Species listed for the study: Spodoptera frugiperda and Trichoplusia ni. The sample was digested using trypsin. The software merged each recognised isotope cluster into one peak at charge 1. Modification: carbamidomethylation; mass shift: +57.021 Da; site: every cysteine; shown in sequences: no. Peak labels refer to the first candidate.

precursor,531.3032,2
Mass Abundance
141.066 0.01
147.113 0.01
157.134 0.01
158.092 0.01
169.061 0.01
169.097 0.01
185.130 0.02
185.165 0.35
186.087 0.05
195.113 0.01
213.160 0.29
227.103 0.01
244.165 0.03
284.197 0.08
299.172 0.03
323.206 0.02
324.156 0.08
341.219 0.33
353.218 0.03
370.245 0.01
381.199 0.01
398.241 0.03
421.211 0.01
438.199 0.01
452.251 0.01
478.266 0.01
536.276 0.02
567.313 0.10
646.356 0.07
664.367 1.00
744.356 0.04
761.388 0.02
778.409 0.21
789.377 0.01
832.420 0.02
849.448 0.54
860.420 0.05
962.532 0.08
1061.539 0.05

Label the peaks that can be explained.
147.11 = y1, 157.13 = internal LA-CO, 158.09 = internal AN-CO, 185.13 = internal LA, 185.17 = a2, 186.09 = internal AN, 195.11 = internal PP, 213.16 = b2, 227.10 = internal PE, 244.17 = y2, 284.20 = b3, 299.17 = internal LAN, 323.21 = y3-H2O, 324.16 = internal PPE, 341.22 = y3, 370.25 = a4, 381.20 = y7-NH3++, 398.24 = b4, 421.21 = internal PPEP, 438.20 = internal NPPE, 452.25 = y4-H2O, 478.27 = b5-NH3, 567.31 = y5, 646.36 = y6-H2O, 664.37 = y6, 761.39 = y7-NH3, 778.41 = y7, 832.42 = y8-NH3, 849.45 = y8, 962.53 = y9

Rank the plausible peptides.
VLANPPEPPK (confidence 99%)

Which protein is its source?
ATP synthase subunit d, mitochondrial (LOC118272318, A0A2H1W3Y3, Spodoptera frugiperda), residues 41 to 50 (shared; other genes: 1).